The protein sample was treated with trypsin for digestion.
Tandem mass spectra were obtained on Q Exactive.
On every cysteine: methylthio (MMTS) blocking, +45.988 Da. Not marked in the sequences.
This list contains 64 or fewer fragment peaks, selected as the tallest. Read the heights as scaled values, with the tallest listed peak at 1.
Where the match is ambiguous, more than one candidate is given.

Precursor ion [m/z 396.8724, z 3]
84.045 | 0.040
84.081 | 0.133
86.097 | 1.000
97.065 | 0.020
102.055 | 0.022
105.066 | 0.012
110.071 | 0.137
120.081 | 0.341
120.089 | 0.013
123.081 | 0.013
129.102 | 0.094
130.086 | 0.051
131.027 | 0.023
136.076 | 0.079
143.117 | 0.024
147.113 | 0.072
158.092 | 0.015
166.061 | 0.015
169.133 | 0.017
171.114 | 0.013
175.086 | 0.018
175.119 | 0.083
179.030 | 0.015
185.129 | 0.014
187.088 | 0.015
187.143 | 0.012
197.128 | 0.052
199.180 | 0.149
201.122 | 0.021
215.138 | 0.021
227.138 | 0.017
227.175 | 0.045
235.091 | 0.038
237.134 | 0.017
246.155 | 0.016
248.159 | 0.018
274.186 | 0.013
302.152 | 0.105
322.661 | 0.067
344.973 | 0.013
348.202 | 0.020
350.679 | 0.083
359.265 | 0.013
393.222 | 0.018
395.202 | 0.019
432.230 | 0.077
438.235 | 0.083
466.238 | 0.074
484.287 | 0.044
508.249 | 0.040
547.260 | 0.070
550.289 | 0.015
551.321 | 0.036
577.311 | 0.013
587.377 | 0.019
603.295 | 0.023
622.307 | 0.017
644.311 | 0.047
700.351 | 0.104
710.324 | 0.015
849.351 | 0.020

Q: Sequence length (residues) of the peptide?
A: 10 residues in total.

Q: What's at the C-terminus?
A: Arginine, symbol R.

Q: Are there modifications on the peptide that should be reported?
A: No, nothing to report.

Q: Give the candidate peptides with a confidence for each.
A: IIICPHAGYR
ID confidence: 99%
Alternative assignments: none

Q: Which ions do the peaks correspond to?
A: [(86.097, "L/I immonium"), (110.071, "H immonium"), (136.076, "Y immonium"), (158.092, "y1-NH3"), (175.119, "y1"), (199.180, "a2"), (227.175, "b2"), (302.152, "y5++"), (350.679, "y6++"), (395.202, "y3"), (466.238, "y4"), (603.295, "y5"), (700.351, "y6"), (849.351, "y7")]

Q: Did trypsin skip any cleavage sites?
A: None present.

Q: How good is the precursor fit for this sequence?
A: theoretical_mz=396.8721; error=+0.9 ppm.

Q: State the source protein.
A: MEMO1 family protein MHO1 (MHO1, P47085), residues 42 to 51.